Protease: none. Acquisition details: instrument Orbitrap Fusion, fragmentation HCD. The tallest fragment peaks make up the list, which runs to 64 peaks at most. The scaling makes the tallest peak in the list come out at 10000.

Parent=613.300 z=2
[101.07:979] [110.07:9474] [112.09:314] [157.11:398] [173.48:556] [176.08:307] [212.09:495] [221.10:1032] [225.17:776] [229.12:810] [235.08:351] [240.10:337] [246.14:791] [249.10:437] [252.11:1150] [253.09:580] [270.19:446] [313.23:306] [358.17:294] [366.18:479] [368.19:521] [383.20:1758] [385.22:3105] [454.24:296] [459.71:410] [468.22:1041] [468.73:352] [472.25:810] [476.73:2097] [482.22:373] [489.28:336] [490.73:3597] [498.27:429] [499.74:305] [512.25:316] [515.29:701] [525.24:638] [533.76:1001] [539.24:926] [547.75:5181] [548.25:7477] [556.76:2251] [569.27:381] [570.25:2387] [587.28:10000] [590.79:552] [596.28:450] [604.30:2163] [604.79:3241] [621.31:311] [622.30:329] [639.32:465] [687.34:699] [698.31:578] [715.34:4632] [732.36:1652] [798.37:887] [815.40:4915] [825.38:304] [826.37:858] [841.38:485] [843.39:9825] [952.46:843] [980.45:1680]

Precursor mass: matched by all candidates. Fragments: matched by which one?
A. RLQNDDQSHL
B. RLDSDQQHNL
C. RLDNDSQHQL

Pick B, RLDSDQQHNL. Matched b and y ions by option: 2 for A, 14 for B and 4 for C.

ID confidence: very strong, 99%
Ion assignments:
Q immonium 101.07
H immonium 110.07
R-NH3 immonium 112.09
y2-NH3 229.12
y2 246.14
int. HN 252.11
b2 270.19
b6++ 358.17
y3-NH3 366.18
b3-NH3 368.19
y3 383.20
b3 385.22
b4-H2O 454.24
b4 472.25
b8-NH3++ 482.22
b8++ 490.73
b9-NH3++ 539.24
b9++ 547.75
b5-H2O 569.27
b5-NH3 570.25
b5 587.28
prec-NH3++ 604.79
y5-NH3 622.30
y5 639.32
a6 687.34
b6-NH3 698.31
b6 715.34
a7 815.40
b7-H2O 825.38
b7-NH3 826.37
y7 841.38
b7 843.39
a8 952.46
b8 980.45